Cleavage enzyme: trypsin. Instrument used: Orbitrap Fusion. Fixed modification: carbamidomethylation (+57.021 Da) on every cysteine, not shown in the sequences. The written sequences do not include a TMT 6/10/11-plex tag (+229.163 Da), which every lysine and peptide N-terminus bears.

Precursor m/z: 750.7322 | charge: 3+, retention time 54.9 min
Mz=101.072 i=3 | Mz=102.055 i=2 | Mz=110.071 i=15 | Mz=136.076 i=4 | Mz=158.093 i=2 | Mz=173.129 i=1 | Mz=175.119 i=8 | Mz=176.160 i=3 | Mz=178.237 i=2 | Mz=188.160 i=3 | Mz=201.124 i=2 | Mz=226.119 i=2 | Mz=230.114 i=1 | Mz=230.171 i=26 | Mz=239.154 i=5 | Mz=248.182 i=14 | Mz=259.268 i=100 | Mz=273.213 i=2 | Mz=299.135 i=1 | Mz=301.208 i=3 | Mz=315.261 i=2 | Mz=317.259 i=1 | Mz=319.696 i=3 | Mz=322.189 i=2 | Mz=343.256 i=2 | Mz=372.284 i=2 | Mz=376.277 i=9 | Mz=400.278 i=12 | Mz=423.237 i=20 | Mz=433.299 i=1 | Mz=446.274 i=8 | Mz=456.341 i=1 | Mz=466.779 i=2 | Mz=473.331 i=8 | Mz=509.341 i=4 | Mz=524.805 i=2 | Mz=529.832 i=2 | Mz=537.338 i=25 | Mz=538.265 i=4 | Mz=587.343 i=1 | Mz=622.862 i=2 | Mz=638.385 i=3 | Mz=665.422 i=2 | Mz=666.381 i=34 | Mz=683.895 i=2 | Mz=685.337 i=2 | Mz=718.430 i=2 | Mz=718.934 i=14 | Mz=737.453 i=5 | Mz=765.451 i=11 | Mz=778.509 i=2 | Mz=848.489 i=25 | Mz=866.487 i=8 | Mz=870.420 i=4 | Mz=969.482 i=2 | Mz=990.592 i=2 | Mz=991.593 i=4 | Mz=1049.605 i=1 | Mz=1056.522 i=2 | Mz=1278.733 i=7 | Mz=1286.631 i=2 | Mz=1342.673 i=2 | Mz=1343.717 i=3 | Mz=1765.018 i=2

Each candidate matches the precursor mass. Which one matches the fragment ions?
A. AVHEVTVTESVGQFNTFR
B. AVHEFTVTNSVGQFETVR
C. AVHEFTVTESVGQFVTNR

A, sequence AVHEVTVTESVGQFNTFR. b and y ions with a match: 8 for A, 5 for B and 5 for C.

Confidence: 95%
Explained peaks: 666.38: b4, 230.17: tag ion, 848.49: b6-H2O, 537.34: b3, 423.24: y3, 110.07: imm. H, 400.28: b2, 765.45: b5, 175.12: y1, 737.45: a5, 509.34: a3, 638.39: a4, 301.21: b1, 101.07: imm. Q, 158.09: y1-NH3, 372.28: a2, 102.06: imm. E, 322.19: y2, 524.81: b8-H2O^2, 273.21: a1